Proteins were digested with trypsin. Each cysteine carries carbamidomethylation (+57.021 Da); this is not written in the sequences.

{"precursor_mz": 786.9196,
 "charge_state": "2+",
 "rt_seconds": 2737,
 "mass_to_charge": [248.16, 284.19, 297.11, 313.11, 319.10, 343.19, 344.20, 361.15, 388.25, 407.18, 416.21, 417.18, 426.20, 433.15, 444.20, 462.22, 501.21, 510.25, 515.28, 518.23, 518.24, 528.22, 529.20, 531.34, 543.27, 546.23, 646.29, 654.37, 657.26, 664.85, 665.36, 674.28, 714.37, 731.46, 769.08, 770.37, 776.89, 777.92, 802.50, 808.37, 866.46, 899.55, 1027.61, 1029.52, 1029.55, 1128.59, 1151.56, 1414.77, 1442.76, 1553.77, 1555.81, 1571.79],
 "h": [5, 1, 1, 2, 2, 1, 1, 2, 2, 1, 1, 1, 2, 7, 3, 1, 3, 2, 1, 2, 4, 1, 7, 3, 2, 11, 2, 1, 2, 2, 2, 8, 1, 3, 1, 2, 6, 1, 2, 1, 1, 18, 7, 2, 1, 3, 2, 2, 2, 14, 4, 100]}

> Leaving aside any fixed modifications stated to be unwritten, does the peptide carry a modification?
Modifications to report: none.

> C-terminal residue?
K = lysine.

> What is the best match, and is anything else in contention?
TGCNIQPATVATLVK [0.99]

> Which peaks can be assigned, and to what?
531.34 is y5, 731.46 is y7 +TV, 802.50 is y8 +A, 899.55 is y9 +P, 1027.61 is y10 +Q, 1414.77 is y13 +CNI, 319.10 is b3 +TGC, 433.15 is b4 +N, 546.23 is b5 +I, 674.28 is b6 +Q, 528.22 is b5-H2O, 529.20 is b5-NH3, 657.26 is b6-NH3, 646.29 is a6, 777.92 is parent-H2O++, 343.19 is int ATVA

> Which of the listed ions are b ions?
b3, b4, b5 and b6.

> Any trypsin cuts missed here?
Missed cleavages: none.

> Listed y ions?
y5, y7, y8, y9, y10 and y13.

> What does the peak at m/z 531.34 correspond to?
m/z 531.34 = y5; the last 5 residues (ATLVK), charge 1+.